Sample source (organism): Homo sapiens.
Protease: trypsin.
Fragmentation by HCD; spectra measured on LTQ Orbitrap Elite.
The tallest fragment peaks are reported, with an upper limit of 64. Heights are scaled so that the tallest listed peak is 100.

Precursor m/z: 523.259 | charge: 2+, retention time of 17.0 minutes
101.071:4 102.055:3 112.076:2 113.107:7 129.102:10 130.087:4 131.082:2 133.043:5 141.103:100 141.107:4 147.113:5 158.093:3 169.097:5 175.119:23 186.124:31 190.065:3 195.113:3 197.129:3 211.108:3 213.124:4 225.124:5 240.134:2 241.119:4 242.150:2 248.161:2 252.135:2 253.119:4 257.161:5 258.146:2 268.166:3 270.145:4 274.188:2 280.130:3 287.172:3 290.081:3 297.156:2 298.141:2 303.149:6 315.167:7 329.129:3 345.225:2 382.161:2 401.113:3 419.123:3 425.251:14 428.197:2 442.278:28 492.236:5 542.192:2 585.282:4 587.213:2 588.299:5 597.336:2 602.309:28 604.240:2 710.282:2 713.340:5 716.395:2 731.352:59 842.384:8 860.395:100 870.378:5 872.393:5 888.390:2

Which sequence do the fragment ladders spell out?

The precursor appears at m/z 523.259 with charge 2+; its neutral mass is 1044.503 Da.

y ions in order from the C-terminus, measured from water plus a proton (19.018):
y1 175.119: +156.101 = R
y2 274.188: +99.069 = V
y3 345.225: +71.037 = A
y4 442.278: +97.053 = P
y5 602.309: +160.031 = C(+57.02)
y6 731.352: +129.043 = E
y7 860.395: +129.043 = E
The gap from the last y ion to the whole peptide (MH+) is 185.12, which corresponds to K with the terminal +57.02

Here is the b series, read from the N-terminus and starting from a proton (1.007):
b1 186.124: +185.117 = K with the terminal +57.02
b2 315.167: +129.043 = E
b4 604.240: +289.073 = a gap, perhaps C(+57.02) + E

Matched to (cam)-KEEC(cam)PAVR, 1044.502 Da calc.

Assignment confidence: probable
Matched peaks: 175.119 y1 | 274.188 y2 | 345.225 y3 | 442.278 y4 | 602.309 y5 | 731.352 y6 | 860.395 y7 | 186.124 b1 | 315.167 b2 | 604.240 b4 | 158.093 y1-NH3 | 257.161 y2-NH3 | 425.251 y4-NH3 | 585.282 y5-NH3 | 713.340 y6-H2O | 842.384 y7-H2O | 297.156 b2-H2O | 298.141 b2-NH3 | 587.213 b4-NH3 | 287.172 a2 | 141.103 int. PA-CO | 169.097 int. PA | 268.166 int. PAV | 290.081 int. EC(cam) | 329.129 int. C(cam)PA | 401.113 int. EEC(cam)-H2O | 419.123 int. EEC(cam) | 428.197 int. C(cam)PAV | 102.055 immonium E | 133.043 immonium C(cam)